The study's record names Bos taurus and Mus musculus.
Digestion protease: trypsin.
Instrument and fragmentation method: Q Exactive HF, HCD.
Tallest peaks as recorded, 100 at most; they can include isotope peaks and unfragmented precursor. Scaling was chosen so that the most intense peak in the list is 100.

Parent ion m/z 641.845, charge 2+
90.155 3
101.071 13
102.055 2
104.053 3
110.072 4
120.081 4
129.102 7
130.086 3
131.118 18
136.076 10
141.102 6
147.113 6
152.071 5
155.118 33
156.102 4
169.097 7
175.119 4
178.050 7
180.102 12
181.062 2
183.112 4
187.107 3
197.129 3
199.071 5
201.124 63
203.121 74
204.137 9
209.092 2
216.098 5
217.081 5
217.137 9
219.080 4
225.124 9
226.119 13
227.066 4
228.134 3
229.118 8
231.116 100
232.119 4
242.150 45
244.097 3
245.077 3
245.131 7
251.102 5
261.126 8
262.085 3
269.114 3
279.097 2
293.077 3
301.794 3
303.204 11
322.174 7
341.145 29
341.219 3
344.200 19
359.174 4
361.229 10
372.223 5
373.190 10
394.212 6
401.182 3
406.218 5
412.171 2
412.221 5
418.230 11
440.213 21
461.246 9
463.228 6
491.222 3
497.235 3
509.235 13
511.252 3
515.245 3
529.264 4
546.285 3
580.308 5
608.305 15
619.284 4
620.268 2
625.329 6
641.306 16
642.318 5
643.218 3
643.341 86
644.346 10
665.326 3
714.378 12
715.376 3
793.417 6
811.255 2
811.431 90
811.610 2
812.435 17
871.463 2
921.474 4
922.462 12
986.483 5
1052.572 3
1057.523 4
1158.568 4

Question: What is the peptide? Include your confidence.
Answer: VMLQPAPQDVGK (very high, 99%)

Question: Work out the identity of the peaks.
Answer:
| m/z | ion |
|---|---|
| 101.07 | Imm-Q |
| 104.05 | Imm-M |
| 129.10 | y1-H2O |
| 130.09 | y1-NH3 |
| 141.10 | int(PA-CO) |
| 147.11 | y1 |
| 169.10 | int(PA) |
| 187.11 | y2-NH3 |
| 203.12 | a2 |
| 204.14 | y2 |
| 217.14 | int(ML-CO) |
| 226.12 | int(QP) |
| 231.12 | b2 |
| 232.12 | b2 isotope |
| 242.15 | int(LQ) |
| 245.13 | int(ML) |
| 303.20 | y3 |
| 322.17 | y6++ |
| 341.15 | int(PQD) |
| 344.20 | b3 |
| 373.19 | int(MLQ) |
| 406.22 | y8++ |
| 418.23 | y4 |
| 440.21 | int(PQDV) |
| 461.25 | y9-H2O++ |
| 497.24 | int(PQDVG) |
| 509.24 | int(PAPQD) |
| 529.26 | y5-NH3 |
| 546.29 | y5 |
| 608.31 | int(PAPQDV) |
| 625.33 | y6-H2O |
| 714.38 | y7 |
| 715.38 | y7 isotope |
| 793.42 | y8-H2O |
| 811.43 | y8 |
| 812.44 | y8 isotope |
| 921.47 | y9-H2O |
| 922.46 | y9-NH3 |
| 1052.57 | y10 |